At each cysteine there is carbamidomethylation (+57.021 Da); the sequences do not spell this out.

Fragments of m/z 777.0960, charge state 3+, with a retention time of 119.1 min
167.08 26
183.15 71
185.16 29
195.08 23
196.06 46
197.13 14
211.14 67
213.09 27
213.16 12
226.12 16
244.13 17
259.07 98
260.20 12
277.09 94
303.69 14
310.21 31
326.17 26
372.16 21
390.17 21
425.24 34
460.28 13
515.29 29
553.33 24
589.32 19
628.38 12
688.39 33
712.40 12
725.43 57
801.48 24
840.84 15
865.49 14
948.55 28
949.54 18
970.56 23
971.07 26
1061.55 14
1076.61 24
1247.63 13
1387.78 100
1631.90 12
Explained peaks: {"internal LP-CO": 183.15, "internal IV-CO": 185.16, "internal LP": 211.14, "b2-CH4SO": 213.09, "internal IV": 213.16, "internal DK": 244.13, "b2-H2O": 259.07, "y2": 260.20, "b2": 277.09, "internal PIV": 310.21, "b3-CH4SO": 326.17, "b3-H2O": 372.16, "b3": 390.17, "internal PIVD": 425.24, "y4": 460.28, "internal PIVDK": 553.33, "y5": 589.32, "y6": 688.39, "y7": 801.48, "y15++": 865.49, "y8": 948.55, "y17++": 970.56, "y9": 1076.61, "y12": 1387.78}
Assignment: EM(ox)LPIVDKPTIQFIVEEALK
Probability: 99%
Precursor error: +0.5 ppm
Matched intensity: 71%
Backbone bonds with an ion: 11 of 19
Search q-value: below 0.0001
From protein: UTP--glucose-1-phosphate uridylyltransferase (gluA, O66123)

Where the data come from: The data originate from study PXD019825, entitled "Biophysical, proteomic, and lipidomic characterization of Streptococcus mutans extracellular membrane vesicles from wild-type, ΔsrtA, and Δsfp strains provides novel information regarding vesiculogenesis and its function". Species: Streptococcus mutans serotype C. Recorded for this sample: material: cytoplasmic membrane; medium: Terleckyj defined medium; genotype: wild type. The sample was digested using trypsin. Mass spectrometer: Q Exactive HF.